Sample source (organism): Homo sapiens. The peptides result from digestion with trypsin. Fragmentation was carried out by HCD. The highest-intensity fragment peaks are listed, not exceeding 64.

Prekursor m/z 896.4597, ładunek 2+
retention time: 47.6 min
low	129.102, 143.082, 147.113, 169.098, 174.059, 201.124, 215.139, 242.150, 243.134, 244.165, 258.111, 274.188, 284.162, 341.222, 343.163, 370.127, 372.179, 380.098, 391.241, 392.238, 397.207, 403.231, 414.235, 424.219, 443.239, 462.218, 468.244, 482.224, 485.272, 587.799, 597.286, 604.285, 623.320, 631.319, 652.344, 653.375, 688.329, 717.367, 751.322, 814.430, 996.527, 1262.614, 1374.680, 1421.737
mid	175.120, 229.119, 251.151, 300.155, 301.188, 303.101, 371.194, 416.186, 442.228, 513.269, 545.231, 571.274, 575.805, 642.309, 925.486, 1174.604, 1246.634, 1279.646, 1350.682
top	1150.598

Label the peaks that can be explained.
175.120: y1
274.188: y2
403.231: y3
653.375: y5
925.486: y8
996.527: y9
1150.598: y11
575.805: y11++
1279.646: y12
1350.682: y13
229.119: b2
300.155: b3
371.194: b4
442.228: b5
513.269: b6
642.309: b7
1262.614: y12-NH3
631.319: y12-H2O++
424.219: b5-H2O
201.124: a2
414.235: a5
485.272: a6
143.082: int. AA
215.139: int. LE-CO
243.134: int. LE
251.151: int. HL
343.163: int. AAAE

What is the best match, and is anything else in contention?
DLAAAAEPGAGSQHLEVR
Confidence: 0.90

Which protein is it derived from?
DNA replication licensing factor MCM6 (MCM6, Q14566), residues 2 to 19.

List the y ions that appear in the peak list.
y1, y2, y3, y5, y8, y9, y11, y12 and y13.